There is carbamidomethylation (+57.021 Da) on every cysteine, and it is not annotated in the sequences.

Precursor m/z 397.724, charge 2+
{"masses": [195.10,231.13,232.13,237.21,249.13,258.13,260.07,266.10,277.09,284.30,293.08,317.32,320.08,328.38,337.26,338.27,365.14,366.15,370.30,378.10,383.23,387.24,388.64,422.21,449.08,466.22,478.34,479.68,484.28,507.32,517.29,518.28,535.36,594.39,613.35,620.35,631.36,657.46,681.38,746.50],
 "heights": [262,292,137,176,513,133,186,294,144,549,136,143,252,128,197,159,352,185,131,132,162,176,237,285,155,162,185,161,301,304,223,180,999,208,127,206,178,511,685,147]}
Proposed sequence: ISGYNIK, 90%
Modified residues: none | Elemental formula: C36H59N9O11 | Theoretical neutral mass: 793.4334 Da | Matched intensity: 28% | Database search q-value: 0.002 | Precursor neutral mass: 793.433 Da | Residues whose order the peaks leave open: Y4-N5, I6-K7
Peak assignments:
b(3)	258.13
y(2)	260.07
prec-H2O²⁺	388.64
b(5)-H2O	517.29
b(5)	535.36
y(5)	594.39
b(6)-NH3	631.36
y(6)	681.38

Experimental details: Species: Mus musculus. Conditions of this sample: material: oncogene-expressing (E1A, HRas G12V) mouse embryonic fibroblasts; genotype: control shRNA (Renilla); medium: DMEM with 10% FBS. Cleaved with trypsin. Tandem mass spectra were obtained on Orbitrap Eclipse by means of HCD fragmentation. Expect fragment mass errors of up to 0.5 m/z.